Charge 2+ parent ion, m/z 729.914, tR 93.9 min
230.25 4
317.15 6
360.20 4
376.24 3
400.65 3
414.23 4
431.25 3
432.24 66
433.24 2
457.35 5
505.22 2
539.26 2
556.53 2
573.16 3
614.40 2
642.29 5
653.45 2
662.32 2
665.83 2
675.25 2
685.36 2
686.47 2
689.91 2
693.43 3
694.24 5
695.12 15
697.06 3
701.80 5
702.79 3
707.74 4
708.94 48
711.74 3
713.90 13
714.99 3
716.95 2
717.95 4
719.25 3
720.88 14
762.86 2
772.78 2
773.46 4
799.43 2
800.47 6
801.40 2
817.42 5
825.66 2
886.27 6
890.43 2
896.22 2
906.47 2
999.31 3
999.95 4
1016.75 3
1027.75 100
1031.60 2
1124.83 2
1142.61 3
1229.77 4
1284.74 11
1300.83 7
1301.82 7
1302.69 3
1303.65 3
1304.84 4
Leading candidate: (+229.16)-SDPIMLLK(+42.01)DR
Assignment confidence: very high
Mods: a TMT 6/10/11-plex tag on the N-terminus and acetylation on K8
Monoisotopic mass: 1457.8115 Da
Share of listed intensity explained: 52%
Bonds covered: 6 of 9
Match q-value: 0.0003
Precursor neutral mass: 1457.813 Da
Assignments:
317.15	b1
414.23	b2-H2O
432.24	b2
433.24	b2 13C
573.16	y4
614.40	a4
642.29	b4
686.47	y5
720.88	parent-H2O++
773.46	b5
799.43	y6-H2O
800.47	y6-NH3
801.40	y6-NH3 13C
817.42	y6
1027.75	y8
1142.61	y9
1284.74	b9

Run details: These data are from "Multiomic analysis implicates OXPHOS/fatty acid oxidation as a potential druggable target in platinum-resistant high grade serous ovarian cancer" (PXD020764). The sample under study is from Homo sapiens. Paired high grade serous ovarian cancer cell lines taken from three patients before and after acquiring platinum resistance were treated with carboplatin (8 and 24 hours) or vehicle, in biological triplicate, and profiled by multiomics to find pathways linked to resistance. These runs are the acetylome of the cell lines, multiplexed as six TMT-10plex groups, each with a pooled bridge channel. Experimental condition: material: cells; health: high grade serous ovarian cancer; extract: acetyl-lysine peptide enrichment (acetylome); multiplexed conditions: cell line pairs (platinum-sensitive and resistant), carboplatin 8 h, 24 h or vehicle, plus bridge channel. Enzyme used for proteolysis: trypsin. Mass spectrometer Orbitrap Fusion, fragmentation CID. MS2 resolution: low (0.5 m/z tolerance).